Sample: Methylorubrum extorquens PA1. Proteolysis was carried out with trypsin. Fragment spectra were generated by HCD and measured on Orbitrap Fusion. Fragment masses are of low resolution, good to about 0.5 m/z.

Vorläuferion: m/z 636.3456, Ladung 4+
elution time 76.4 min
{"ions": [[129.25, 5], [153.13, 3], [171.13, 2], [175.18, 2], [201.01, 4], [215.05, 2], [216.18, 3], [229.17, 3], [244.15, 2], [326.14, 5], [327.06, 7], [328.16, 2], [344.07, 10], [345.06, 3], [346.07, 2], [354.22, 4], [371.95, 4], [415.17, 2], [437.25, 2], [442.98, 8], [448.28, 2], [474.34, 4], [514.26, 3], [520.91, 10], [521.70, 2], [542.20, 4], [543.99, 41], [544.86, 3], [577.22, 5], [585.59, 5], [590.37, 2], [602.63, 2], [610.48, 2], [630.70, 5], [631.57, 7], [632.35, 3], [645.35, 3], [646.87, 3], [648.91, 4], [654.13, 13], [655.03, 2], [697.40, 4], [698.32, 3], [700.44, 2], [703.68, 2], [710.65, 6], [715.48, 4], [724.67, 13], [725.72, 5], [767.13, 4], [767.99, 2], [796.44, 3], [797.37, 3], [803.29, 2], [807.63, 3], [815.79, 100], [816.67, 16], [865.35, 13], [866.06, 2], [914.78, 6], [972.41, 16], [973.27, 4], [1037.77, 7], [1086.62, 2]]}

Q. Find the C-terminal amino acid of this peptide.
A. Arginine, written R.

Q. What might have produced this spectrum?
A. QSGVPMDVVPLLHEPGRPPLTFR
Assignment confidence: very strong

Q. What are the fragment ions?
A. y1 175.18, b2 216.18, a4 344.07, b4-H2O 354.22, y9++ 520.91, y14+++ 543.99, y11++ 654.13, b7 715.48, y19+++ 724.67, y13++ 767.13, b8-H2O 796.44, b8-NH3 797.37, y14++ 815.79, y15++ 865.35, y16++ 914.78, y17++ 972.41, y18++ 1037.77

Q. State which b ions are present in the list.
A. b2 and b7.

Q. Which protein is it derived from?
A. Substrate-binding domain-containing protein (KEC54_10265, A0AAX3WN15), residues 210 to 232 (shared; other genes: 2).

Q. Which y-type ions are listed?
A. y1, y9, y11, y13, y14, y15, y16, y17, y18 and y19.